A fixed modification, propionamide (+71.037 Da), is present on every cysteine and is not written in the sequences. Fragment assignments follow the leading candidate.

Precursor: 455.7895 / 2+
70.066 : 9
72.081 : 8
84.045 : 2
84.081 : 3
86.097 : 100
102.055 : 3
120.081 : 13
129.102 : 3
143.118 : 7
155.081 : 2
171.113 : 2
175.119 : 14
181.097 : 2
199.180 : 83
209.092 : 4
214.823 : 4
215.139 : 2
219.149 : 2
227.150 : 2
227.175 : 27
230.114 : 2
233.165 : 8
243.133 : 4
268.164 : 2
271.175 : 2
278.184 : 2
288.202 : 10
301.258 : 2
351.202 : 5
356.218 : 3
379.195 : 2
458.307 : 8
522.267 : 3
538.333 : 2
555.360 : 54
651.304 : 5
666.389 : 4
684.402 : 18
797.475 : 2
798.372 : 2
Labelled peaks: 70.07 = imm P | 84.05 = imm E-H2O | 86.10 = imm L/I | 102.06 = imm E | 143.12 = GL-CO internal | 155.08 = PG internal | 171.11 = GL internal | 175.12 = y1 | 199.18 = a2 | 215.14 = IE-CO internal | 227.18 = b2 | 243.13 = IE internal | 268.16 = PGL internal | 271.18 = y2-NH3 | 278.18 = y5^2 | 288.20 = y2 | 356.22 = b3 | 458.31 = y4 | 538.33 = y5-NH3 | 555.36 = y5 | 666.39 = y6-H2O | 684.40 = y6
Possible sequences:
#1 LIEPGLLR, very high, 99%
PTMs: none
Molecular formula: C42H75N11O11
Bonds covered: 5 of 7
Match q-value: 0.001
Residues whose order the peaks leave open: G5-L6

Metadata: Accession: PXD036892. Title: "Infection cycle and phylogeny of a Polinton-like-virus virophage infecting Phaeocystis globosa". Sample conditions: method: Q Exactive HF. Protein cleavage by trypsin. Fragmentation | HCD.